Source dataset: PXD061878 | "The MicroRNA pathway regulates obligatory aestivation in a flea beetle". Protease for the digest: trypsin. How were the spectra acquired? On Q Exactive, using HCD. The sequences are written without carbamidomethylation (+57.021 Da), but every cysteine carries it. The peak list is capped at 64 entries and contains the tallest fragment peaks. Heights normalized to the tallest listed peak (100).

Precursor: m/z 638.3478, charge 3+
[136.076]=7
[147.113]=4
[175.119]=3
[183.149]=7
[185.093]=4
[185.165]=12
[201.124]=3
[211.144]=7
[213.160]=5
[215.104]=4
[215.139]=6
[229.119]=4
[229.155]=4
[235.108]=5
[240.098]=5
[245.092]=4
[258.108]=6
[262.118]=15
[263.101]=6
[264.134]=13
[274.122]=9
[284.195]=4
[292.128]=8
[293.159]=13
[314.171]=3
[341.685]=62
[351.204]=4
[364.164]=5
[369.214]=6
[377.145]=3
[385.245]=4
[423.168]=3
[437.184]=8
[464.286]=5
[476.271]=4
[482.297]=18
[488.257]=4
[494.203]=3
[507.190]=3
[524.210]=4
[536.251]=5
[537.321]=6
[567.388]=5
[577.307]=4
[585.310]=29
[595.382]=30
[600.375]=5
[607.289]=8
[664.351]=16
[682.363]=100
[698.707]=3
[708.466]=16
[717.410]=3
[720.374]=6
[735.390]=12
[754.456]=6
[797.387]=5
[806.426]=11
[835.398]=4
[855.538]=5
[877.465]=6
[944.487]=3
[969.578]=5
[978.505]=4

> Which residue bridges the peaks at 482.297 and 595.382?
Gap: 113.085 | Match: leucine or isoleucine (L/I) | Residue mass: 113.084

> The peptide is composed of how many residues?
Residues: 17.

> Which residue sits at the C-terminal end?
R, arginine.

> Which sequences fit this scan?
IPLSALIFNFDPPQQGR - confident, 99%

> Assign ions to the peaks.
mz,ion
175.119,y1
183.149,a2
201.124,internal LS
211.144,b2
235.108,internal FD-28
262.118,internal FN
263.101,internal FD
293.159,y5(2+)
341.685,y6(2+)
369.214,internal PLSA
377.145,internal NFD
385.245,internal LSAL
464.286,b5-18
482.297,b5
488.257,y4
524.210,internal FNFD
567.388,a6
585.310,y5
595.382,b6
682.363,y6
708.466,b7
797.387,y7
855.538,b8
969.578,b9
Probable second peptide in the scan: LCYVALDFEQEMATAAASTSLEK (4+, m/z 637.80): y1 147.113, b2 274.122, b3 437.184, y4 476.271, b4 536.251, b5 607.289, y6 664.351, b6 720.374, y7 735.390, y8 806.426, b7 835.398, y9 877.465, y10 978.505